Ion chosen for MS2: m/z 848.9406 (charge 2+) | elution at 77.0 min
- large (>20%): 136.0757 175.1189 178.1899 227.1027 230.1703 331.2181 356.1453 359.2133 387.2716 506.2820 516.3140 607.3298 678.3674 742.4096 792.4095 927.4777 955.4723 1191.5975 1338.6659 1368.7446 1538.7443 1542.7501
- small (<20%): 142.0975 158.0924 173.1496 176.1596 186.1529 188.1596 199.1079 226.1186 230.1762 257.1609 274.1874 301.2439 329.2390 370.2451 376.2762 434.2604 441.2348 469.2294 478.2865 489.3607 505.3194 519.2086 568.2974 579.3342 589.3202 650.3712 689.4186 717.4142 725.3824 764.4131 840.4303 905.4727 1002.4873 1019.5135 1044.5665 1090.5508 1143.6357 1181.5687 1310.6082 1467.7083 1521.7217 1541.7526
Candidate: (tmt)-EFTANYPEEIVR
Estimated probability: 99%
PTMs: a TMT 6/10/11-plex tag on the N-terminus; Molecular formula: C74[13C]4H118N17[15N]O24; Explained intensity: 78%; Backbone bonds with an ion: 10 of 11; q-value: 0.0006; Source protein: ABC-type organic anion transporter ABCA8 (ABCA8, O94911); Position in protein: 115-126; Species: Homo sapiens; Observed mass: 1695.867 Da; Residues the ladder does not order: P7-E8
Assignments: 136.08 Y immonium; 158.09 y1-NH3; 175.12 y1; 199.11 int PE-CO; 227.10 int PE; 230.17 cleaved tag; 257.16 y2-NH3; 274.19 y2; 331.22 a1; 356.15 int PEE; 359.21 b1; 370.25 y3-NH3; 387.27 y3; 469.23 int PEEI; 478.29 a2; 506.28 b2; 516.31 y4; 519.21 int YPEE; 568.30 int PEEIV; 579.33 a3; 589.32 b3-H2O; 607.33 b3; 650.37 a4; 678.37 b4; 725.38 y6-NH3; 742.41 y6; 764.41 a5; 792.41 b5; 840.43 prec-NH3^2+; 905.47 y7; 927.48 a6; 955.47 b6; 1002.49 y8-NH3; 1019.51 y8; 1090.55 y9; 1181.57 b8; 1191.60 y10; 1310.61 b9; 1338.67 y11

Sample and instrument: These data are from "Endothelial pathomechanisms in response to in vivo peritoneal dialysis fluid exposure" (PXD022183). Sample species: Homo sapiens. Protein digestion was performed with trypsin. Fragment spectra were generated by HCD and measured on Q Exactive.